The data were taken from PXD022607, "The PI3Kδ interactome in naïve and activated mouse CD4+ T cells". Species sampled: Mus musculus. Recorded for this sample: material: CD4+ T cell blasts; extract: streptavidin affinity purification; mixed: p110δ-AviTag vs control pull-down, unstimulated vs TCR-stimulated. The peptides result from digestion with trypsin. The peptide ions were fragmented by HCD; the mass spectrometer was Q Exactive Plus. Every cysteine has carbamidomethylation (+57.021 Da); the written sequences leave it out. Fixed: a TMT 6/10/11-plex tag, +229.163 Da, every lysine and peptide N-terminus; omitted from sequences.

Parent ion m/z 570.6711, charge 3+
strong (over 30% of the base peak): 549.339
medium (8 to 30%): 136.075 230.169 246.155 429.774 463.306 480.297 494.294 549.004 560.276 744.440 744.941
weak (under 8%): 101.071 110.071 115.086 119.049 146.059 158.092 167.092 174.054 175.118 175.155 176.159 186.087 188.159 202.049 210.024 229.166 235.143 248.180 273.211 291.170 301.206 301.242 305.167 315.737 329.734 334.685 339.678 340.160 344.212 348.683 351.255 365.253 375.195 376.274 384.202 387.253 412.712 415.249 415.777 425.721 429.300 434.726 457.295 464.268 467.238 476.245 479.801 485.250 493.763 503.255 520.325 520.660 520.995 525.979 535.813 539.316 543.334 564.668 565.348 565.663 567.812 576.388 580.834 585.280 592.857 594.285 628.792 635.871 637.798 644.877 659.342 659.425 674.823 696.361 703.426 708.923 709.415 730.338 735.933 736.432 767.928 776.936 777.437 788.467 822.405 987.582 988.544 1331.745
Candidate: AKAEEM(ox)LSK (0.90)
Mods: oxidation on M6
Formula: C66[13C]12H135N14[15N]3O22S
Monoisotopic mass: 1709.0002 Da
Precursor mass error: -5.1 ppm
Bonds covered: 8 of 8
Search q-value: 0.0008
Protein: Growth factor receptor-bound protein 2 (Grb2, Q60631)
Location: 68-76
Taxon: Mus musculus
Measured neutral mass: 1708.991 Da
What each peak is: 230.17 [whole tag] | 273.21 [a1] | 301.21 [b1] | 329.73 [b2^2] | 365.25 [b3^2] | 376.27 [y1] | 429.77 [b4^2] | 463.31 [y2] | 494.29 [b5^2] | 549.34 [precursor-64^3] | 564.67 [precursor-18^3] | 567.81 [b6^2] | 576.39 [y3] | 659.43 [y4-64] | 788.47 [y5-64] | 987.58 [b5] | 988.54 [y7-64]